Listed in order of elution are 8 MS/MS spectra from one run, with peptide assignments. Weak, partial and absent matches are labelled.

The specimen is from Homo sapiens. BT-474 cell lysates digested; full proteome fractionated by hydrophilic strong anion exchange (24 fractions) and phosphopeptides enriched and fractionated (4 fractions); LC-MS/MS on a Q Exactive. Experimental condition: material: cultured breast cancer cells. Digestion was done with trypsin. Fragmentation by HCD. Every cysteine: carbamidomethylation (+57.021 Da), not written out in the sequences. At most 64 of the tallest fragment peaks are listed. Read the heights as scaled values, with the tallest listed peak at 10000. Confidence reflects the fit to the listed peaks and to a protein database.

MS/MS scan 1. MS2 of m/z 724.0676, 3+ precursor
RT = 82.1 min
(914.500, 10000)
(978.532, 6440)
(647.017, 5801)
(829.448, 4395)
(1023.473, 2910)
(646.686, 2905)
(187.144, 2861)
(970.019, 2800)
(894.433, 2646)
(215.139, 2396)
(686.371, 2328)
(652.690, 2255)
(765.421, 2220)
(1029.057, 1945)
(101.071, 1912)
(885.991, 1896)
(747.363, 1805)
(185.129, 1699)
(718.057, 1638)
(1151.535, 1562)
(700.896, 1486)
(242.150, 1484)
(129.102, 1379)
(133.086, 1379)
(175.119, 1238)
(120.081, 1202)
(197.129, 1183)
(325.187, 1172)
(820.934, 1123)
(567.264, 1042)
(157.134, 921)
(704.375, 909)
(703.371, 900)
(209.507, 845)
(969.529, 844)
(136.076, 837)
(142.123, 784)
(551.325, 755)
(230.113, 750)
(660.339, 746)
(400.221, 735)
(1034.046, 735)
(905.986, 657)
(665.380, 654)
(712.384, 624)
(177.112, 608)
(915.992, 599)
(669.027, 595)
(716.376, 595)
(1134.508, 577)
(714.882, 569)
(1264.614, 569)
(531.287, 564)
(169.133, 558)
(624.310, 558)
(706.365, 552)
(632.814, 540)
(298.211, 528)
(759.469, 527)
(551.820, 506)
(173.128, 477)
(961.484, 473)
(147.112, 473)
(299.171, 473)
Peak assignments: 175.12 is y1, 759.47 is y6, 551.33 is y9^2+, 665.38 is y11^2+, 700.90 is y12^2+, 765.42 is y13^2+, 829.45 is y14^2+, 885.99 is y15^2+, 914.50 is y16^2+, 978.53 is y17^2+, 652.69 is y17^3+, 1029.06 is y18^2+, 686.37 is y18^3+, 215.14 is b2, 400.22 is b4, 706.37 is b13^2+, 820.93 is y14-NH3^2+, 905.99 is y16-NH3^2+, 969.53 is y17-H2O^2+, 970.02 is y17-NH3^2+, 197.13 is b2-H2O, 325.19 is b3-H2O, 187.14 is a2, 718.06 is parent-H2O^3+, 157.13 is internal-AL-CO, 185.13 is internal-AL, 230.11 is internal-TQ, 242.15 is internal-LQ, 299.17 is internal-QGL, 101.07 is imm Q
Interpretation: LTQGLQEALDRADLLKTER
Match confidence: 99%
Calculated monoisotopic mass: 2169.1753 Da; Taxon: Homo sapiens

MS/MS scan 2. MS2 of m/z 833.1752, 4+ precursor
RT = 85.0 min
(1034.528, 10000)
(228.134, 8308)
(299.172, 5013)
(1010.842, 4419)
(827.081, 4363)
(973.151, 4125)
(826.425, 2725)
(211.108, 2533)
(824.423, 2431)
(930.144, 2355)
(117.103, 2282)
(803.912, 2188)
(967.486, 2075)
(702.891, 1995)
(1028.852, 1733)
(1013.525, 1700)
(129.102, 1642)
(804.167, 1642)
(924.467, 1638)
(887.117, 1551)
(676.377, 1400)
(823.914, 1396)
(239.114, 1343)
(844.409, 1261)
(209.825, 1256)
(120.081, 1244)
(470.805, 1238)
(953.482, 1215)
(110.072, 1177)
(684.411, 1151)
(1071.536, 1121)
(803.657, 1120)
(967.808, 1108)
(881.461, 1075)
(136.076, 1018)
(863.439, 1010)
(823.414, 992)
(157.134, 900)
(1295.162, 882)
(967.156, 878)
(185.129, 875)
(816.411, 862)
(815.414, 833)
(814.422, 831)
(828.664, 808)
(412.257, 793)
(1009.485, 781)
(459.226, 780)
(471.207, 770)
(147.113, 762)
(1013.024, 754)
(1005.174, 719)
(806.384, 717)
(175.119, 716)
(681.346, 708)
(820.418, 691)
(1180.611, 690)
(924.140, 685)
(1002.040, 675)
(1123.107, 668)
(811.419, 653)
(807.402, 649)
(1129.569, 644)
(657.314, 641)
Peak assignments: 147.11 is y1, 684.41 is y7, 470.81 is y9^2+, 702.89 is y12^2+, 824.42 is y14^2+, 1002.04 is y17^2+, 1123.11 is y19^2+, 1180.61 is y20^2+, 863.44 is y22^3+, 887.12 is y23^3+, 930.14 is y24^3+, 973.15 is y25^3+, 1010.84 is y26^3+, 1034.53 is y27^3+, 228.13 is b2, 299.17 is b3, 412.26 is b4, 129.10 is y1-H2O, 815.41 is y14-H2O^2+, 211.11 is b2-NH3, 828.66 is parent-NH3^4+, 157.13 is internal-AL-CO, 185.13 is internal-AL, 136.08 is imm Y
Interpretation: VQALEEANNDLENKIQDWYDKKGPAAIQK with an M+1 precursor
Match confidence: 75%
Could also be: VQALEEAN[Deamidated]NDLENKIQDWYDKKGPAAIQK - 5%; VQALEEANN[Deamidated]DLENKIQDWYDKKGPAAIQK - 5%
Taxon: Homo sapiens

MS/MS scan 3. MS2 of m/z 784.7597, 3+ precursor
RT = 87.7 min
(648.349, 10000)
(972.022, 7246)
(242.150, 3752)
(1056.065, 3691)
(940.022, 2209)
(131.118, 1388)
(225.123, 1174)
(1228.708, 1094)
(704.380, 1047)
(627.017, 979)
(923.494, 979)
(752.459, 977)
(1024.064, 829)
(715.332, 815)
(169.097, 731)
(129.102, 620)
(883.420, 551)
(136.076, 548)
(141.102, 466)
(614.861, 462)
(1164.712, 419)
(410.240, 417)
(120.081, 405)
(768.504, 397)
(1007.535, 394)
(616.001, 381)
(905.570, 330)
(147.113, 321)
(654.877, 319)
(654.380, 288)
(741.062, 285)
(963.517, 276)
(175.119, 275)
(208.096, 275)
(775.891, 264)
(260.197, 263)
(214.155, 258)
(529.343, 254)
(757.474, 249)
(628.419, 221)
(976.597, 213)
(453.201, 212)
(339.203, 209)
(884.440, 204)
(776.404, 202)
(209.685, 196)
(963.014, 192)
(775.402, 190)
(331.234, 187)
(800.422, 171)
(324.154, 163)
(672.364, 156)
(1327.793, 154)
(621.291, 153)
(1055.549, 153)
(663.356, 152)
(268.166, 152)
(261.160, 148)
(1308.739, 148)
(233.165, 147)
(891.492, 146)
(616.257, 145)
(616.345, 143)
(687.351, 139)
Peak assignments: 175.12 is y1, 529.34 is y5, 628.42 is y6, 1228.71 is y11, 614.86 is y11^2+, 923.49 is y16^2+, 972.02 is y17^2+, 1007.54 is y18^2+, 1056.07 is y19^2+, 704.38 is y19^3+, 242.15 is b2, 339.20 is b3, 410.24 is b4, 1164.71 is y11-CH4SO, 891.49 is y16-CH4SO^2+, 940.02 is y17-CH4SO^2+, 963.01 is y17-H2O^2+, 1024.06 is y19-CH4SO^2+, 225.12 is b2-NH3, 214.16 is a2, 141.10 is internal-PA-CO, 169.10 is internal-PA, 324.15 is internal-PPE, 453.20 is internal-PPEE, 616.26 is internal-PPEEY, 621.29 is internal-PAPPEE, 715.33 is internal-PPEEYV, 136.08 is imm Y, 963.52 is y17-H2O^2+ M+1
Interpretation: IQPAPPEEYVPM[Oxidation]VKEVGLALR
Match confidence: 90%
Calculated monoisotopic mass: 2351.2559 Da; Taxon: Homo sapiens

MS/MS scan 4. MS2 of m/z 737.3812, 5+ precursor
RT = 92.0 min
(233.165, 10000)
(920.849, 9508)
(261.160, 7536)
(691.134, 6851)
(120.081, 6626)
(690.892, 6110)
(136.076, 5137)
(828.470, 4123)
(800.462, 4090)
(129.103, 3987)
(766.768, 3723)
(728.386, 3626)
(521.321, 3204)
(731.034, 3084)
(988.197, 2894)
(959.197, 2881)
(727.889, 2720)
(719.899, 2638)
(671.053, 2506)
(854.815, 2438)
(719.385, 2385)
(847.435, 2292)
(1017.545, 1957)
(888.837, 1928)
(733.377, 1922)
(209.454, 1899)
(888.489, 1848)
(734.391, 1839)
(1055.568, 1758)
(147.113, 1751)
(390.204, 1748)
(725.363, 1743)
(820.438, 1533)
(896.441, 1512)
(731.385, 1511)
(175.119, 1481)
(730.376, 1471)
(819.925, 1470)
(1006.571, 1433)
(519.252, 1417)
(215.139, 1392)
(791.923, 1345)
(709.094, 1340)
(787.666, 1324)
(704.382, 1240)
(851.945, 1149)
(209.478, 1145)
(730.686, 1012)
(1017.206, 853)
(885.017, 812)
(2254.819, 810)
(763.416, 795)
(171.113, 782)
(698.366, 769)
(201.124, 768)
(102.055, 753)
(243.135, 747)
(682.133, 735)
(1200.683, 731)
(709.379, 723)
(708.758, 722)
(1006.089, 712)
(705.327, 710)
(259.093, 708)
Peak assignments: 147.11 is y1, 521.32 is y4, 828.47 is y14^2+, 885.02 is y15^2+, 1006.09 is y18^2+, 671.05 is y18^3+, 708.76 is y19^3+, 766.77 is y21^3+, 800.46 is y22^3+, 854.82 is y23^3+, 888.49 is y24^3+, 920.85 is y25^3+, 959.20 is y26^3+, 988.20 is y27^3+, 1017.21 is y28^3+, 1055.57 is y29^3+, 261.16 is b2, 390.20 is b3, 519.25 is b4, 129.10 is y1-H2O, 233.17 is a2, 171.11 is internal-LG, 201.12 is internal-SL, 215.14 is internal-LE-CO, 243.14 is internal-LE, 259.09 is internal-EE, 102.06 is imm E, 120.08 is imm F, 136.08 is imm Y, 709.09 is y19^3+ M+1, 1017.55 is y28^3+ M+1
Interpretation: FLEEN[Deamidated]SSDPTYTSSLGGKIPIRWTAPEAIAFRK
Match confidence: 80%
Could also be: FLEENSSDPTYTSSLGGKIPIRWTAPEAIAFRK with an M+1 precursor - 15%
Deamidation and a 13C precursor both add about 1 Da.
Taxon: Homo sapiens

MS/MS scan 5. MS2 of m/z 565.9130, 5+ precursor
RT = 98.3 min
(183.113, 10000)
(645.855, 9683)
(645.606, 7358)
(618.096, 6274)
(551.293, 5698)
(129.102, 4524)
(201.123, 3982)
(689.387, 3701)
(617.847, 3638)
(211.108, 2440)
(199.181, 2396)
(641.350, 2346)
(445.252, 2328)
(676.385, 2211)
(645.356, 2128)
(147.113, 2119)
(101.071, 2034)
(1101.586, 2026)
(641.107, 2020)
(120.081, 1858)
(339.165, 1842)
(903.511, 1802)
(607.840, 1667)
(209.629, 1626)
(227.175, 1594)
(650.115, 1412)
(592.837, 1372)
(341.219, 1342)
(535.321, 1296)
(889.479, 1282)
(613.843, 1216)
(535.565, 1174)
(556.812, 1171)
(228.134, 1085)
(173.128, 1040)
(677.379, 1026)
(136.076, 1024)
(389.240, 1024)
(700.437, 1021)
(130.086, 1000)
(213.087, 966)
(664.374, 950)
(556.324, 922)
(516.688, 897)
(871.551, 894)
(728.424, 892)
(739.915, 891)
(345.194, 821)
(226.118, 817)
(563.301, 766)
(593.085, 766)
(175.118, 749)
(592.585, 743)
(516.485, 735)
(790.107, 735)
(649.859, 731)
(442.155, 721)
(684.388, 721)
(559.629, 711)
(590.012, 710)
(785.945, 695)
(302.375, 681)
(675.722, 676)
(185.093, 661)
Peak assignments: 147.11 is y1, 389.24 is y3, 689.39 is y6, 345.19 is y6^2+, 445.25 is y8^2+, 1101.59 is y10, 551.29 is y10^2+, 607.84 is y11^2+, 664.37 is y12^2+, 728.42 is y13^2+, 590.01 is y16^3+, 675.72 is y18^3+, 129.10 is y1-H2O, 130.09 is y1-NH3, 211.11 is b2-H2O, 339.17 is b3-H2O, 201.12 is a2, 101.07 is imm Q
Interpretation: EVQTNDLKEVVNKLIPDSIGKDIEK with an M+1 precursor
Match confidence: 90%
Calculated monoisotopic mass: 2823.5230 Da; Taxon: Homo sapiens

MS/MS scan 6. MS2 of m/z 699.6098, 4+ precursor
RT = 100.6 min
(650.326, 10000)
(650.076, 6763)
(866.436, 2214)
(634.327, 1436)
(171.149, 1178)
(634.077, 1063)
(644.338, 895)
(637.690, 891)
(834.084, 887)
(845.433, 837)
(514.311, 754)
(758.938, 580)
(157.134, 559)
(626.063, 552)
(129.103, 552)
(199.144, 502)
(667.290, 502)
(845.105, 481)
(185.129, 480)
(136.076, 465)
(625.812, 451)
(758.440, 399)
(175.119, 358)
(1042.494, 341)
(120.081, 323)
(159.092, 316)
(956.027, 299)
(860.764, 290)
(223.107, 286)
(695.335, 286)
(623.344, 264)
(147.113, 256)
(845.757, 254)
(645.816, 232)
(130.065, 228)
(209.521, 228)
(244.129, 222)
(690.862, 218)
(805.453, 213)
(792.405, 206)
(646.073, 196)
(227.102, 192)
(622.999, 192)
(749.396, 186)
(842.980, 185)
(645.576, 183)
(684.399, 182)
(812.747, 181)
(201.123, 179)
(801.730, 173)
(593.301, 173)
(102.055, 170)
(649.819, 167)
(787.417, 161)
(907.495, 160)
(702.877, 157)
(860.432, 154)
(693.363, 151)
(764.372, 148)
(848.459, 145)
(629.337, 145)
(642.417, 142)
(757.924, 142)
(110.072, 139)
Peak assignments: 175.12 is y1, 514.31 is y4, 629.34 is y5, 792.41 is y6, 644.34 is y16^3+, 801.73 is y20^3+, 834.08 is y21^3+, 625.81 is y21^4+, 866.44 is y22^3+, 650.08 is y22^4+, 199.14 is b2, 171.15 is a2, 201.12 is internal-SL, 667.29 is internal-PPLDED, 102.06 is imm E, 110.07 is imm H, 136.08 is imm Y, 626.06 is y21^4+ M+1, 650.33 is y22^4+ M+1
Interpretation: VVPPLDEDGRSLLSQM[Oxidation]LHYDPNKR
Match confidence: 90%
Calculated monoisotopic mass: 2794.4072 Da; Taxon: Homo sapiens

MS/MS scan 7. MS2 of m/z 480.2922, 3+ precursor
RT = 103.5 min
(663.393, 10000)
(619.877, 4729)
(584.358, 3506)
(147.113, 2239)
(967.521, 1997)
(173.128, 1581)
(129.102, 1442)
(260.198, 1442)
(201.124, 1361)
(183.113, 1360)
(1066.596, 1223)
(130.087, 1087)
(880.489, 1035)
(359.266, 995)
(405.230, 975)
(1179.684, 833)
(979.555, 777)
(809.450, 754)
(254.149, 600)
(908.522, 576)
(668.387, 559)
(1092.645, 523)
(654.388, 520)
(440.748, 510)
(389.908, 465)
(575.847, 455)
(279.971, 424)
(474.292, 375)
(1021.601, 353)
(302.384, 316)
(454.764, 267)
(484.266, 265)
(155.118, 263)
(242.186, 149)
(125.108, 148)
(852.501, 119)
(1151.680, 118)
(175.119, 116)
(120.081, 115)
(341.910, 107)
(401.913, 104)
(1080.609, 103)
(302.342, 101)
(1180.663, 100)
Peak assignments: 147.11 is y1, 260.20 is y2, 359.27 is y3, 474.29 is y4, 584.36 is y10^2+, 389.91 is y10^3+, 619.88 is y11^2+, 663.39 is y12^2+, 201.12 is b2, 852.50 is b8, 1080.61 is b10, 1179.68 is b11, 129.10 is y1-H2O, 130.09 is y1-NH3, 242.19 is y2-H2O, 575.85 is y10-NH3^2+, 654.39 is y12-H2O^2+, 183.11 is b2-H2O, 254.15 is b3-H2O, 173.13 is a2, 1151.68 is a11
Interpretation: LSAPVRDLLDVLK
Match confidence: 99%
Calculated monoisotopic mass: 1437.8555 Da; Taxon: Homo sapiens

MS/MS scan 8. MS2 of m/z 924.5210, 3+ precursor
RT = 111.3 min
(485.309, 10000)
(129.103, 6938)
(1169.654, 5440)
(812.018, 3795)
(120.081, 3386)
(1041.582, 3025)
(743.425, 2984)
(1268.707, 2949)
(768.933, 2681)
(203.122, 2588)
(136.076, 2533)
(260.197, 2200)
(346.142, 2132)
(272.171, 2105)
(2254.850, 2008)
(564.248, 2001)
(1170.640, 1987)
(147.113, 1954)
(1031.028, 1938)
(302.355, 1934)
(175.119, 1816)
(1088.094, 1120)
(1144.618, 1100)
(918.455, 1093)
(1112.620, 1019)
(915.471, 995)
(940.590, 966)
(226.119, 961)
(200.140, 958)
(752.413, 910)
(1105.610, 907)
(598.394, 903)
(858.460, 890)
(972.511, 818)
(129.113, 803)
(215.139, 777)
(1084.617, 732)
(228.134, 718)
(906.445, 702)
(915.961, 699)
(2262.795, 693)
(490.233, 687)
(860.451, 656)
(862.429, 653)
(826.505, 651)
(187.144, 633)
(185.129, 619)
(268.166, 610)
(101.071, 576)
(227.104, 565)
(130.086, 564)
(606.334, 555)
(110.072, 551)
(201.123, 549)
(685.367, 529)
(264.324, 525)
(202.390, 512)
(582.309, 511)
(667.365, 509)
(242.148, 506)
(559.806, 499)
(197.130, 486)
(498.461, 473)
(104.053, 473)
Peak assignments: 147.11 is y1, 260.20 is y2, 485.31 is y4, 598.39 is y5, 826.51 is y7, 1041.58 is y9, 1112.62 is y10, 1169.65 is y11, 1268.71 is y12, 346.14 is b3, 564.25 is b5, 752.41 is b14^2+, 1031.03 is b20^2+, 129.10 is y1-H2O, 130.09 is y1-NH3, 203.12 is a2, 187.14 is internal-TL-CO, 197.13 is internal-TL-H2O, 201.12 is internal-VT, 215.14 is internal-TL, 226.12 is internal-PQ, 228.13 is internal-AGV, 242.15 is internal-QL, 101.07 is imm Q, 104.05 is imm M, 120.08 is imm F
Interpretation: MVDFAGVKDKVTLVVGASQDIIPQLK
Match confidence: 90%
Calculated monoisotopic mass: 2770.5303 Da; Taxon: Homo sapiens